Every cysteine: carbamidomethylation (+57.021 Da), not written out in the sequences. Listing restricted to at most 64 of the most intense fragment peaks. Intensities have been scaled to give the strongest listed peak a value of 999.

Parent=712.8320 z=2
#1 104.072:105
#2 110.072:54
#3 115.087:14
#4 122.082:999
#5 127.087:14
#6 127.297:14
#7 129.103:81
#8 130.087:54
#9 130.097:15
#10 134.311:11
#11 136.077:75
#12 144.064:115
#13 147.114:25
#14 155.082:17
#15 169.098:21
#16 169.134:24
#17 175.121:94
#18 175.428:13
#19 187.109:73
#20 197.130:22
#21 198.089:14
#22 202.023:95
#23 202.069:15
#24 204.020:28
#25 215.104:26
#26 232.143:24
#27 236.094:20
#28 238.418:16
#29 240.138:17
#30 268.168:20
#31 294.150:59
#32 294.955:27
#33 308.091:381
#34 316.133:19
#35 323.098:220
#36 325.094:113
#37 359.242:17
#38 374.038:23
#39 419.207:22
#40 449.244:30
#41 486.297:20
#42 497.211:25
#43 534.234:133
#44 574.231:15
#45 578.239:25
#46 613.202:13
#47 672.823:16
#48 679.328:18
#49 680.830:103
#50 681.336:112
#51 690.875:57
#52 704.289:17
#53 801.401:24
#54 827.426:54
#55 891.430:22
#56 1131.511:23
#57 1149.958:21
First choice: RFDDPAVQSDM(+15.99)K
Reliability: high
Modifications: oxidation on M11 | Precursor mass error: +6.5 ppm | Intensity explained: 19% | Bond coverage: 5 of 11 | Source protein: Heat shock 70 kDa protein cognate 4 (8027107, B7PAR6) | Residues: 77-88 | Protein's organism: Ixodes scapularis | Residues the ladder does not order: R1-D3, P5-V7, Q8-D10
Annotation: 129.103 (y1-H2O), 130.087 (y1-NH3), 147.114 (y1), 294.150 (y2), 419.207 (b3), 534.234 (b4), 680.830 (prec-CH4SO(2+)), 681.336 (prec-CH4SO(2+) 13C), 801.401 (b7), 827.426 (y8-CH4SO), 891.430 (y8), 1131.511 (b10)

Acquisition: Species in the dataset: Ixodes scapularis and Oryctolagus cuniculus. Conditions of this sample: extract: urea protein extract, trypsin digest. Enzyme used for proteolysis: trypsin. Instrument of acquisition: Q Exactive HF.